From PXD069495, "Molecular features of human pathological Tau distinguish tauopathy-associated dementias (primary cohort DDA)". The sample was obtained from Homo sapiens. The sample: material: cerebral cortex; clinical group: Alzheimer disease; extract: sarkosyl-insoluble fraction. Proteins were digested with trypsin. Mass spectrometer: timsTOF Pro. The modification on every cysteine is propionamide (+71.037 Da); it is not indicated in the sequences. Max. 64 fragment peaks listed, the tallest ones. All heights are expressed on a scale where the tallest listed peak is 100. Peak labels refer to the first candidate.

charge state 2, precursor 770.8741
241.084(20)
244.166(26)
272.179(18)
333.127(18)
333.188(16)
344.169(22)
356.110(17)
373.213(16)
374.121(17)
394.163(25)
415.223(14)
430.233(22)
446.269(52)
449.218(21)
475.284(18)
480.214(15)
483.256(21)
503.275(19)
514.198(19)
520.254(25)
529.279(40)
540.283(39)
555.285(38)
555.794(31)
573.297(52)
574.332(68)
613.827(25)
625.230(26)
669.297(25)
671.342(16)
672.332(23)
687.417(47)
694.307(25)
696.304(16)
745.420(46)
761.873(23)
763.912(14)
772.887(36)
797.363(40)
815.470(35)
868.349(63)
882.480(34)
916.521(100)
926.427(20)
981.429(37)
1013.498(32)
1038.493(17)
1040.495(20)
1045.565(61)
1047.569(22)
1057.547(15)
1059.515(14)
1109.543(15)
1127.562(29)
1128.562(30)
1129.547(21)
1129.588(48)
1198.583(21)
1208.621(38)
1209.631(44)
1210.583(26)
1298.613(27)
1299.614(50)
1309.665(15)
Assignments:
mz,ion
333.127,b3
333.188,y3
394.163,int. TYE
446.269,y4
574.332,y5
625.230,b5
687.417,y6
761.873,precursor-H2O++
815.470,y7
916.521,y8
1045.565,y9
1208.621,y10
1209.631,y10 iso1
1309.665,y11
Match: GCTYETQLQLSAR
Certainty: secure, 99%
Chemical formula: C64H105N19O23S | Monoisotopic mass: 1539.7351 Da | Precursor mass error: -1.0 ppm | Matched intensity: 30% | Cleavages seen: 9 of 12 | From protein: SH2 domain-containing protein 5 (SH2D5, Q6ZV89) | Protein positions: 252-264 | Residues whose order the peaks leave open: G1-C2, S11-R13